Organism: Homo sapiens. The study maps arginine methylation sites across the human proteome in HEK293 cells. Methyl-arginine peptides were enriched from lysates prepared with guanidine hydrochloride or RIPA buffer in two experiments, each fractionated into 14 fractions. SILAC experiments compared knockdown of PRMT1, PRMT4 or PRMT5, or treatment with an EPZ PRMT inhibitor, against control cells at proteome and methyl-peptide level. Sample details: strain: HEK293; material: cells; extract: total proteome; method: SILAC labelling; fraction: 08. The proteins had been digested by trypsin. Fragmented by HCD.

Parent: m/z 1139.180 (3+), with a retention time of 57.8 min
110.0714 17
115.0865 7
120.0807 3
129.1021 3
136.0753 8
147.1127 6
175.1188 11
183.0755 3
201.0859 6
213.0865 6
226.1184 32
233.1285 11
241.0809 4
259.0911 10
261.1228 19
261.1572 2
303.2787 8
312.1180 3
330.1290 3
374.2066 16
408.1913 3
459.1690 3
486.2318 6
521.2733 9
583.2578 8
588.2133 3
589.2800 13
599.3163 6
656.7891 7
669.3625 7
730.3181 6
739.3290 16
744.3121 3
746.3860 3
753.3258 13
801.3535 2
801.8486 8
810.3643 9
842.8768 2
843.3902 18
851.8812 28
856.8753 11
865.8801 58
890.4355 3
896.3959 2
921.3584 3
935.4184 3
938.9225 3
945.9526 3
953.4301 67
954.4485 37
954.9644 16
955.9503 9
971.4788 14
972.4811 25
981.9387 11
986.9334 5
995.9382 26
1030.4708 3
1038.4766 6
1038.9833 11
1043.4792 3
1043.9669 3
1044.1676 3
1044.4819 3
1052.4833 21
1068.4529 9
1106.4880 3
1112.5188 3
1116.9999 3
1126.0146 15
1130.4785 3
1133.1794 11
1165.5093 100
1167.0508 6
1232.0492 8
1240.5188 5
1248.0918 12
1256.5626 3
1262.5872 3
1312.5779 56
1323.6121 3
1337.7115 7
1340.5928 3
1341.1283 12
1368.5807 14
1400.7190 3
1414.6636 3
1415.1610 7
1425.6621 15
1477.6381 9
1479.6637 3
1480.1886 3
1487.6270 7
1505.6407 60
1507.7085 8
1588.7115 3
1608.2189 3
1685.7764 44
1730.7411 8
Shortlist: {"EAEEEFWYRQHPQPYIFPDSPGGTSYER": "99%"}
Calculated monoisotopic mass: 3414.5218 Da; Share of listed intensity explained: 74%; Backbone bonds with an ion: 18 of 27; Protein: NADH dehydrogenase [ubiquinone] 1 beta subcomplex subunit 9 (NDUFB9, Q9Y6M9); Residues the ladder does not order: E1-A2, Y8-R9, S20-E27
Ion assignments: {"y1+": 175.1188, "y9+": 953.4301, "y10+": 1068.4529, "y11+": 1165.5093, "y11++": 583.2578, "y12+": 1312.5779, "y12++": 656.7891, "y13+": 1425.6621, "y14+": 1588.7115, "y15+": 1685.7764, "y15++": 843.3902, "y17++": 955.9503, "y21++": 1248.0918, "y22++": 1341.1283, "y23++": 1414.6636, "y26++": 1608.2189, "b2+": 201.0859, "b3+": 330.1290, "b4+": 459.1690, "b5+": 588.2133, "b7+": 921.3584, "b9+": 1240.5188, "b10+": 1368.5807, "b11+": 1505.6407, "b11++": 753.3258, "b12++": 801.8486, "b13+": 1730.7411, "b13++": 865.8801, "b15++": 995.9382, "b16++": 1052.4833, "b17++": 1126.0146, "b19++": 1232.0492, "y9-H2O+": 935.4184, "b2-H2O+": 183.0755, "b3-H2O+": 312.1180, "b11-H2O+": 1487.6270, "b11-H2O++": 744.3121, "b13-H2O++": 856.8753, "b15-H2O++": 986.9334, "b16-H2O++": 1043.4792, "b16-NH3++": 1043.9669, "b17-H2O++": 1116.9999, "a10+": 1340.5928, "a11+": 1477.6381, "precursor-H2O+++": 1133.1794, "int(PD)": 213.0865, "int(PQ)": 226.1184, "int(PY-CO)": 233.1285, "int(EE-H2O)": 241.0809, "int(EE)": 259.0911, "int(PY)": 261.1228, "int(IF)": 261.1572, "int(PYI)": 374.2066, "int(PQPY)": 486.2318, "int(PYIF)": 521.2733, "int(PQPYI)": 599.3163, "int(PQPYIF)": 746.3860, "Imm-H": 110.0714, "Imm-F": 120.0807, "Imm-Y": 136.0753, "y23++ isotope": 1415.1610}